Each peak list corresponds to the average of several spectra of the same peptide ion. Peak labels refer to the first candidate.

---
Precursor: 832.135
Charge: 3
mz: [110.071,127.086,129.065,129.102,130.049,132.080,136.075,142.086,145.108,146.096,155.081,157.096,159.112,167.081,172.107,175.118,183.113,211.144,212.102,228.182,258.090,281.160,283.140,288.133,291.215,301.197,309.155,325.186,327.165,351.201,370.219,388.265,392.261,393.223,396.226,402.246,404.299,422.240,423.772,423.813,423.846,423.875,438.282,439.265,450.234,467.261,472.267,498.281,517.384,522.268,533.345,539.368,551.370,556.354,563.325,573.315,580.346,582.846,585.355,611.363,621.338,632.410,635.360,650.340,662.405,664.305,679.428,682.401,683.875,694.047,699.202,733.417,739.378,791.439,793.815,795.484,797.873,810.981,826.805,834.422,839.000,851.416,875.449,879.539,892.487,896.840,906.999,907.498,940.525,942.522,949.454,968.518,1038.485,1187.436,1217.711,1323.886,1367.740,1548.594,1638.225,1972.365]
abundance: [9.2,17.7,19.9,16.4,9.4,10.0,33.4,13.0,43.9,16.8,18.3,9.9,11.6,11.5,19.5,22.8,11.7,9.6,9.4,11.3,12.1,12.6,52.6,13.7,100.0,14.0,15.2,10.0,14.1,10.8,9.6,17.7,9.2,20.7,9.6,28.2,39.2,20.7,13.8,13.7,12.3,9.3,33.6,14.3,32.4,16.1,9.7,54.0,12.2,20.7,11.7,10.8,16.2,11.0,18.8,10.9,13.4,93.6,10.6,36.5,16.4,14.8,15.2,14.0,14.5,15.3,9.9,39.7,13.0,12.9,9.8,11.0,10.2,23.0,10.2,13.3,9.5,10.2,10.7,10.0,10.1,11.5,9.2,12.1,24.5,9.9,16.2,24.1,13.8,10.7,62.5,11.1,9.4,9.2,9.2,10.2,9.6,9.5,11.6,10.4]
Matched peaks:
m/z 582.846: y9^2+
m/z 498.281: b4
m/z 283.140: internal-PGQ
m/z 145.108: tag ion
m/z 682.401: b6
m/z 611.363: b5
m/z 892.487: y8
m/z 907.498: y15^2+ iso1
m/z 791.439: y7
m/z 175.118: y1
m/z 393.223: y3
m/z 522.268: y4
m/z 621.338: y5
m/z 906.999: y15^2+
m/z 467.261: internal-PGQLA
m/z 580.346: internal-PGQLAL
m/z 795.484: b7
m/z 683.875: y11^2+
m/z 733.417: y12^2+
m/z 370.219: b3
m/z 396.226: y7^2+
m/z 875.449: y8-NH3
Top hit: [iTRAQ4plex]-APGQLALFSVSDK[iTRAQ4plex]TGLVEFAR
Conf.: confident
Modifications: an iTRAQ 4-plex tag on the N-terminus and an iTRAQ 4-plex tag on K13 | Chemical formula: C108[13C]6H184N28[15N]2O32 | Backbone bonds with an ion: 14 of 20

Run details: Sample: Plasmodium falciparum. The data were collected using HCD fragmentation.